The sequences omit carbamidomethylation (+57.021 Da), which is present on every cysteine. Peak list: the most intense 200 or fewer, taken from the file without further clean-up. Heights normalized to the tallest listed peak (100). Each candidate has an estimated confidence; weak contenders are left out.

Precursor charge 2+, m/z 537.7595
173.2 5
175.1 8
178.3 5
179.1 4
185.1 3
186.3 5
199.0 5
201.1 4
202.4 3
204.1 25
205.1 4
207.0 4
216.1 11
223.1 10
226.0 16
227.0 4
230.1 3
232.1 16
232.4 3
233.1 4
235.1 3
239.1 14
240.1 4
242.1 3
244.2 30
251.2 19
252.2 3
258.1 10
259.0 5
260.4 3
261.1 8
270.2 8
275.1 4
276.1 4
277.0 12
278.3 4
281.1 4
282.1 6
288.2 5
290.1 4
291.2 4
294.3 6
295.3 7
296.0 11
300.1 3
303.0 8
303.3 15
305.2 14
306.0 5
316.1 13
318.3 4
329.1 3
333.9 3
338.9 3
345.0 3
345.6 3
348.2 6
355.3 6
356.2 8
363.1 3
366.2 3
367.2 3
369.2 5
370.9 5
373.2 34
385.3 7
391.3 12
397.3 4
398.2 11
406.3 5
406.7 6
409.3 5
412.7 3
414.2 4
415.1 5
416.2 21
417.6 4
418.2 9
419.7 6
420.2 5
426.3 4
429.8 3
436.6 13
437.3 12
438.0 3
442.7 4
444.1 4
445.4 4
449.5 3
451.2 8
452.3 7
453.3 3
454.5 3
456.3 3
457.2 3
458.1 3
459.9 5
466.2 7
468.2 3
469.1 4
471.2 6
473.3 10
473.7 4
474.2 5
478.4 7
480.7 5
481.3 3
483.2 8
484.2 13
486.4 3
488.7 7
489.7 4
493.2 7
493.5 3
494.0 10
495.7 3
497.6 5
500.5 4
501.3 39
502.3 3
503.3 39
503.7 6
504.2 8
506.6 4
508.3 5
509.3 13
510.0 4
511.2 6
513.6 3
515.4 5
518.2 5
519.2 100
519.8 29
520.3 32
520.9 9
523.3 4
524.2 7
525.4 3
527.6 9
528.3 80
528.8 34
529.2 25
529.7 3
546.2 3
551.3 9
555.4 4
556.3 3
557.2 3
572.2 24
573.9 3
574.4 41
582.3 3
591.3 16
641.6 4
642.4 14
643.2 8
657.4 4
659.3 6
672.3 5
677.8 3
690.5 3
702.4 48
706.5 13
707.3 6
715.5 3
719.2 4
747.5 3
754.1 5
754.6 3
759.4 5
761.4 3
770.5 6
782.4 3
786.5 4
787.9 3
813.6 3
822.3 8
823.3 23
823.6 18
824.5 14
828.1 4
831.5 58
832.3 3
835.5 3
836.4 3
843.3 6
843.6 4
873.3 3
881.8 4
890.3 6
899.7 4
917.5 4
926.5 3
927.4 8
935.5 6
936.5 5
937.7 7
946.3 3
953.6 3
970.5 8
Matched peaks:
175.1 y1
216.1 a2
226.0 b2-H2O
232.1 y2
244.2 b2
303.3 y3
373.2 b3
416.2 y4
473.3 a4
484.2 b4-NH3
501.3 b4
502.3 b4 M+1
503.3 y5
528.3 prec-H2O++
572.2 b5
574.4 y6
659.3 b6
702.4 y7
831.5 y8
832.3 y8 M+1
Candidate peptides:
* NEEQASLAGR (0.99)
Modified residues: none
Calculated monoisotopic mass: 1073.5102 Da
Matched intensity: 30%
Cleavages seen: 8 of 9
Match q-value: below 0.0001
Protein match: SAP domain-containing protein (AB1Y20_012721, A0AB34IIP7)
Protein's organism: Prymnesium parvum
Precursor neutral mass: 1073.504 Da
Residues whose order the peaks leave open: N1-E2

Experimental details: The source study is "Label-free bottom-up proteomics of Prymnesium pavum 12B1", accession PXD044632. Sample from Prymnesium parvum. The digesting enzyme was trypsin. The spectra come from Orbitrap Fusion, and fragmentation was by CID. Fragments were measured at unit resolution, so match them within 0.5 m/z.